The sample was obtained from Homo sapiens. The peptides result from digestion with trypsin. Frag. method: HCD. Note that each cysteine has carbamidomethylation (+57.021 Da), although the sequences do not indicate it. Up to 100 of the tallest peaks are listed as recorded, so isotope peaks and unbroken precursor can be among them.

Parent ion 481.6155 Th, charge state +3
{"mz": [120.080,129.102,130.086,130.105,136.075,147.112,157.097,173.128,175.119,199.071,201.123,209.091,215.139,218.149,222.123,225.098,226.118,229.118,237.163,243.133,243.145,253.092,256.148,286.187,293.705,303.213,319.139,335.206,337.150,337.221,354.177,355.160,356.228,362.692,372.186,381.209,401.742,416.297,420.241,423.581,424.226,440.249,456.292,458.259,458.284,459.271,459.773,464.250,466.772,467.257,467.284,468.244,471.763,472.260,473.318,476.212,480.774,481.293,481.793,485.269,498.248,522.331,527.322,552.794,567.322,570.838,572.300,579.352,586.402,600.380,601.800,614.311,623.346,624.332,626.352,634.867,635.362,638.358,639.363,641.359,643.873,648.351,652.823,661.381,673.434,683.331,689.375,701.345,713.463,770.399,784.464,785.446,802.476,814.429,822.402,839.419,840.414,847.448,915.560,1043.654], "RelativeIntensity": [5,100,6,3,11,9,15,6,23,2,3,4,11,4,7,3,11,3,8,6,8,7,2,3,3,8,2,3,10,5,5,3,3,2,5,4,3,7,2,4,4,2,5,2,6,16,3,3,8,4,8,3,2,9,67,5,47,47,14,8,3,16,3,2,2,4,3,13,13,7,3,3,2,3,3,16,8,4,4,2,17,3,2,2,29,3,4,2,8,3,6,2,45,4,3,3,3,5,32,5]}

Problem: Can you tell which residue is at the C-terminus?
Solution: Arginine, symbol R.

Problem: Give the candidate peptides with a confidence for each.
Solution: [+43.0058]-IENKIESIGLKR, 99%

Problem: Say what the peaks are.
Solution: 129.10 a1+, 473.32 y4+, 802.48 y7+, 915.56 y8+, 673.43 y6+, 175.12 y1+, 643.87 y11++, 634.87 b11++, 522.33 y9++, 157.10 b1+, 586.40 y5+, 579.35 y10++, 215.14 IE-CO internal, 485.27 ENKI internal, 243.15 NK internal, 303.21 y2+, 237.16 y4++, 416.30 y3+, 243.13 IE internal, 173.13 SI-CO internal, 784.46 y7-H2O+, 458.28 y8++, 337.22 y6++, 456.29 y4-NH3+, 1043.65 y9+, 372.19 a3+, 570.84 y10-NH3++, 130.11 a1+ isotope, 840.41 b7-NH3+, 293.71 y5++, 356.23 NKI internal, 286.19 y2-NH3+, 839.42 b7-H2O+, 201.12 SI internal, 624.33 b5-NH3+, 401.74 y7++, 626.35 b11-NH3++, 770.40 b6+, 785.45 y7-NH3+, 623.35 b5-H2O+, 458.26 KIES internal, 641.36 b5+

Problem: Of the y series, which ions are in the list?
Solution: y1, y2, y3, y4, y5, y6, y7, y8, y9, y10 and y11.

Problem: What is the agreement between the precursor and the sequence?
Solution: The error is -0.4 ppm relative to the theoretical m/z of 481.6157.